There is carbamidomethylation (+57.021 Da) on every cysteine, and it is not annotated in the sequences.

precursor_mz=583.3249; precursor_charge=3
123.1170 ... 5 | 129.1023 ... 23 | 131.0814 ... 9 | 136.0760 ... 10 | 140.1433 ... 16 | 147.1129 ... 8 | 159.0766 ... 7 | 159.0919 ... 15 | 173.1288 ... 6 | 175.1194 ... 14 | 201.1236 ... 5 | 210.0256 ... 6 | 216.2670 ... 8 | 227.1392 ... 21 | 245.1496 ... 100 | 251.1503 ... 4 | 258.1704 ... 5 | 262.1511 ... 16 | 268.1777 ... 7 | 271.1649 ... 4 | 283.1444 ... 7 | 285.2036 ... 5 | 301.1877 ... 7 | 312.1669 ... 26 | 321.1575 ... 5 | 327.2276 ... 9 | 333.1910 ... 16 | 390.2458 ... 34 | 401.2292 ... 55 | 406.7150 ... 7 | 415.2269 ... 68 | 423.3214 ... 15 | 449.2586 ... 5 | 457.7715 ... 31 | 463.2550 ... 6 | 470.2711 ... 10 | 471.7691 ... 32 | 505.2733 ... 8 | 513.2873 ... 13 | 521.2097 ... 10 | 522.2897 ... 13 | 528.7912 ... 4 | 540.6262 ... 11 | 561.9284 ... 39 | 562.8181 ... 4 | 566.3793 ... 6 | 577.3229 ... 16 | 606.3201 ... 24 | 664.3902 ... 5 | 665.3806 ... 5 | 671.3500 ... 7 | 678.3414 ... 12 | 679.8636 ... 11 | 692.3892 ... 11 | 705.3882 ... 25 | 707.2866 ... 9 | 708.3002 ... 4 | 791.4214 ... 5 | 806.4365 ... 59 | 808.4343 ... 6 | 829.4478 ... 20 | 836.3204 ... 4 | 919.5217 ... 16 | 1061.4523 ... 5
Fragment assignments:
  129.1023 y1-H2O
  136.0760 immonium Y
  147.1129 y1
  268.1777 b2-NH3
  285.2036 b2
  401.2292 internal RPF
  406.7150 b6-NH3 2+
  415.2269 b6 2+
  463.2550 b7-NH3 2+
  471.7691 b7 2+
  513.2873 b8-H2O 2+
  522.2897 b8 2+
  528.7912 y9 2+
  540.6262 y13 3+
  562.8181 b9-H2O 2+
  577.3229 p-H2O 3+
  606.3201 y5
  664.3902 a5
  692.3892 b5
  705.3882 y6
  806.4365 y7
  829.4478 b6
  919.5217 y8
Likeliest peptide: KRPFYHLTVSDSR[Methyl]K
Confidence: moderate, 70%
Other candidates: KRPFYHLTVSD[Methyl]SRK (very low, 30%)
Localization is not certain.

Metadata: The proteins had been digested by trypsin. The instrument was Q Exactive HF-X, and the fragmentation method was HCD.